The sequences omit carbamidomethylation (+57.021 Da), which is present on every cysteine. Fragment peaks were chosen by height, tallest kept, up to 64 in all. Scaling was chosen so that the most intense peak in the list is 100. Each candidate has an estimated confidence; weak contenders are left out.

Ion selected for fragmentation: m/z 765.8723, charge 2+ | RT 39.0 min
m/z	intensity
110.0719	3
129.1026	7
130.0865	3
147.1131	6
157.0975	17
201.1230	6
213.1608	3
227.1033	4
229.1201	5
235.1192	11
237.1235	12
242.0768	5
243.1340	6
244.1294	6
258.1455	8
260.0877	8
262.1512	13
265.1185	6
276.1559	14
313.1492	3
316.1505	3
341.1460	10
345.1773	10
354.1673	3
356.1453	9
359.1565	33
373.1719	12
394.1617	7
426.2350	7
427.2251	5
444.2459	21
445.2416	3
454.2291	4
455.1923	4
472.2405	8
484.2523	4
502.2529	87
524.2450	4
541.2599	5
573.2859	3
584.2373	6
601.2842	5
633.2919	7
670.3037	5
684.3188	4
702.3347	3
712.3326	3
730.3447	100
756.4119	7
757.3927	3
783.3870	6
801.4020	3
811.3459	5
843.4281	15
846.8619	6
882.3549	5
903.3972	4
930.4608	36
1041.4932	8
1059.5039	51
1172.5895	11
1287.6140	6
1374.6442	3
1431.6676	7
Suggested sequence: VGSDIESLPMPEEK - secure, 99%
Formula: C65H107N15O25S; Monoisotopic mass: 1529.7283 Da; Mass error: +1.1 ppm; Bonds covered: 12 of 13; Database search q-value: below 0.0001; Order taken from the database: P11-E12
Labelled peaks:
a2: 129.1026
y1-17: 130.0865
y1: 147.1131
b2: 157.0975
internal SL: 201.1230
internal PE: 227.1033
internal DI: 229.1201
internal GSD-18: 242.0768
internal IE: 243.1340
b3: 244.1294
y2-18: 258.1455
internal GSD: 260.0877
y2: 276.1559
internal SDI: 316.1505
b4-18: 341.1460
internal PEE: 356.1453
b4: 359.1565
internal GSDI: 373.1719
internal ESLP: 427.2251
a5: 444.2459
a5 isotope: 445.2416
b5-18: 454.2291
internal PMPE: 455.1923
b5: 472.2405
y4: 502.2529
a6: 573.2859
internal PMPEE: 584.2373
b6: 601.2842
y5: 633.2919
b7-18: 670.3037
y6-18: 712.3326
y6: 730.3447
b8-18: 783.3870
b8: 801.4020
y7: 843.4281
y8: 930.4608
y9-18: 1041.4932
y9: 1059.5039
y10: 1172.5895
y11: 1287.6140
y12: 1374.6442
y13: 1431.6676

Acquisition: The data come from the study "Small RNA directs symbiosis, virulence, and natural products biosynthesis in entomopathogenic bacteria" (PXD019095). The sample derives from Photorhabdus laumondii. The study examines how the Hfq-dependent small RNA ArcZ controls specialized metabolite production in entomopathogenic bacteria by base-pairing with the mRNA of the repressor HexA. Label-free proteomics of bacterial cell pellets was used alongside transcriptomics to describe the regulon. Proteins were cut into peptides with trypsin. The measurements were made on Q Exactive.